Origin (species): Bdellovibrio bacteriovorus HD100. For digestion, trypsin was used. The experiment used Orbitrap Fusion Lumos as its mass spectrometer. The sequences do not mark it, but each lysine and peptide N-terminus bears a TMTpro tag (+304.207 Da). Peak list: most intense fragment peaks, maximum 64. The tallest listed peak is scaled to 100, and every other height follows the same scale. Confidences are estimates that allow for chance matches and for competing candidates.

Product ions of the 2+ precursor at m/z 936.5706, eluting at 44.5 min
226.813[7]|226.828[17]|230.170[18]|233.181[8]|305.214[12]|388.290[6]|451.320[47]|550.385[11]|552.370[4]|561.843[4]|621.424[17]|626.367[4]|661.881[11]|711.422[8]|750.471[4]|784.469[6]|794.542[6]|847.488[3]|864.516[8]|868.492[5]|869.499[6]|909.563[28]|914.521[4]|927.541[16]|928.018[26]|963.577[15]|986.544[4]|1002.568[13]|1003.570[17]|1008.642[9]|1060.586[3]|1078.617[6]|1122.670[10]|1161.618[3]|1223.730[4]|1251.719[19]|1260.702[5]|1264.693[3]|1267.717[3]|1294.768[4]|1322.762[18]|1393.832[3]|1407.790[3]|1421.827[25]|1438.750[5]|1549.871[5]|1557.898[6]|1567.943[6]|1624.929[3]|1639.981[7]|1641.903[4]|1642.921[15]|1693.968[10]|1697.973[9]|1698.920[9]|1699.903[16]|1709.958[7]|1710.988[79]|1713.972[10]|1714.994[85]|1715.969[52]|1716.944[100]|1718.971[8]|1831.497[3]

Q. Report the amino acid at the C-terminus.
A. K (lysine).

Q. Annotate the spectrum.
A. 451.32: y1 | 550.39: y2 | 621.42: y3 | 750.47: y4 | 864.52: y5 | 963.58: y6 | 1078.62: y7 | 794.54: b2 | 909.56: b3 | 1008.64: b4 | 1122.67: b5 | 561.84: b5^2 | 1251.72: b6 | 626.37: b6^2 | 1322.76: b7 | 661.88: b7^2 | 1421.83: b8 | 711.42: b8^2 | 847.49: y5-NH3 | 1060.59: y7-H2O | 1223.73: a6 | 1294.77: a7 | 1393.83: a8 | 305.21: whole tag

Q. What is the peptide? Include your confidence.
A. GKDVNEAVK, high, 99%

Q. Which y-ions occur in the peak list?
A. y1, y2, y3, y4, y5, y6 and y7.

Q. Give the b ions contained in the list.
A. b2, b3, b4, b5, b6, b7 and b8.

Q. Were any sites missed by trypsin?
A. 1: after K2.